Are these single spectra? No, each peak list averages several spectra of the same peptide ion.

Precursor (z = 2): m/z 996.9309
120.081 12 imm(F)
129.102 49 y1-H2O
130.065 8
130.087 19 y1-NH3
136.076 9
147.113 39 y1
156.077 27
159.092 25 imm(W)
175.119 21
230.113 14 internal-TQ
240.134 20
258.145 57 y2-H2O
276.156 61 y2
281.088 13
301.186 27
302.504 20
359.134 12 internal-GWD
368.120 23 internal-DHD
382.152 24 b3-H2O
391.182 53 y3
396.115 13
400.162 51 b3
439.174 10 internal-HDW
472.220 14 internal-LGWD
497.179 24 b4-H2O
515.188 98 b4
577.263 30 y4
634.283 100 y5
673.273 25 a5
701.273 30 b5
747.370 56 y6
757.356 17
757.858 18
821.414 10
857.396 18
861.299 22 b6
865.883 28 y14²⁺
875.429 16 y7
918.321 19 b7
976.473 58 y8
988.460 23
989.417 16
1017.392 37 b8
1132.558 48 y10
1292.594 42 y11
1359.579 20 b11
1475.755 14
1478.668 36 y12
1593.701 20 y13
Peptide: FDHDWC[+57.0215]GVTQLGWDEK
Probability correct: 99%
Not ruled out: none close
Mods: carbamidomethylation on C6
Matched intensity: 81%
Bonds covered: 14 of 15
Source protein: tRNA 5-methylaminomethyl-2-thiouridine biosynthesis bifunctional protein MnmC (mnmC, P77182)
Location: 344-359

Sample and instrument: Taxon: Escherichia coli. Ion dissociation was performed by HCD.